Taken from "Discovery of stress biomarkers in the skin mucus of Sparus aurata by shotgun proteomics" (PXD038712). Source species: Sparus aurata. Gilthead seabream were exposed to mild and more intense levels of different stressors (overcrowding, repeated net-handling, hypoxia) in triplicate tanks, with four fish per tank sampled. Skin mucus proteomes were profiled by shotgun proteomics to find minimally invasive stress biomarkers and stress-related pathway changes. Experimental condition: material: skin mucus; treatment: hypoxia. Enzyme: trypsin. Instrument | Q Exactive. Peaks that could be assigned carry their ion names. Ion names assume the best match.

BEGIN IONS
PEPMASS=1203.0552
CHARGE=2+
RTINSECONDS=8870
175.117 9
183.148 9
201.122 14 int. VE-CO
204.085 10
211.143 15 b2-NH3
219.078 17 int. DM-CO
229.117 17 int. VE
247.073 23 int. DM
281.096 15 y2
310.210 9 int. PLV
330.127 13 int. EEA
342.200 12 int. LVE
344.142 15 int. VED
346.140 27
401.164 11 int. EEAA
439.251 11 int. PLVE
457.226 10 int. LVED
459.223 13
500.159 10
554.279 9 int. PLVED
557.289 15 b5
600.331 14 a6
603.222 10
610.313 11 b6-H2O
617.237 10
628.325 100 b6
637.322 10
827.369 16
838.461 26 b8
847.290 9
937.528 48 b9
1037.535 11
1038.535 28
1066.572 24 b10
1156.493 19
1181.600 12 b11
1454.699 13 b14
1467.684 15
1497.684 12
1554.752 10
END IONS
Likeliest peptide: KVEEAAPLVEDTGDVDDLLDMM
How sure: 90%
Could also be: none in contention
Modified residues: none | Theoretical neutral mass: 2404.1026 Da | Precursor mass error: -2.8 ppm | Explained intensity: 67% | Cleavages seen: 8 of 21 | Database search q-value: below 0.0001